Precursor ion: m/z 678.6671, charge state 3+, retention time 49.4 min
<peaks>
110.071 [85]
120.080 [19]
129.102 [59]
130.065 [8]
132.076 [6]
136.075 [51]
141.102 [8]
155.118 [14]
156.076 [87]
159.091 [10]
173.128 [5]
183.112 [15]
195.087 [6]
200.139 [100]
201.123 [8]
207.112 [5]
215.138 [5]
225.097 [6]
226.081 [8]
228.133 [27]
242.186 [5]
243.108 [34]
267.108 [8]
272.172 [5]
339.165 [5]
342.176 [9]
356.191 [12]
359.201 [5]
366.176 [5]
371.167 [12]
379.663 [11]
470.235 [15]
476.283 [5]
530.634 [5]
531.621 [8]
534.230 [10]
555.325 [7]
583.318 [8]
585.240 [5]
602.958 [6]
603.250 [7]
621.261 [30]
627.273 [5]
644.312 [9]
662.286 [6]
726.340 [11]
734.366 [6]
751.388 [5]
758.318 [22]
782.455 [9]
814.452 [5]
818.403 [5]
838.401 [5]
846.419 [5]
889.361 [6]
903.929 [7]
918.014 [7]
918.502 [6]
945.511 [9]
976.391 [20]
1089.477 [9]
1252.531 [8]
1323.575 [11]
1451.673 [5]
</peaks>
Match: NINQIKAYISMHSYSQH
Certainty: 0.98
Calculated monoisotopic mass: 2032.9789 Da | Share of listed intensity explained: 74% | Order not fixed by the main ion series: N1-I2, S15-Q16
Peak annotations:
- 110.071: imm. H
- 136.075: imm. Y
- 156.076: y1
- 173.128: internal-IS-CO
- 183.112: internal-IS-H2O
- 200.139: a2
- 201.123: internal-IS
- 225.097: internal-HS
- 228.133: b2
- 242.186: internal-IK
- 243.108: internal-NQ
- 267.108: y2-NH3
- 342.176: b3
- 356.191: internal-INQ
- 371.167: y3
- 379.663: y6++
- 470.235: b4
- 476.283: internal-IKAY
- 534.230: y4
- 555.325: a5
- 583.318: b5
- 602.958: y15+++
- 603.250: y5-H2O
- 621.261: y5
- 662.286: y11++
- 726.340: y12++
- 758.318: y6
- 782.455: b7
- 838.401: y14-NH3++
- 889.361: y7
- 903.929: y15++
- 945.511: b8
- 976.391: y8
- 1089.477: y9
- 1252.531: y10
- 1323.575: y11
- 1451.673: y12

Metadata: The origin of the sample is Homo sapiens. The sample: material: tumor tissue; clinical group: clear cell renal cell carcinoma; extract: HLA class II peptides (Tü39 and L243 immunoprecipitation). Digestion protocol: none (no protease). Fragment spectra were generated by HCD and measured on LTQ Orbitrap.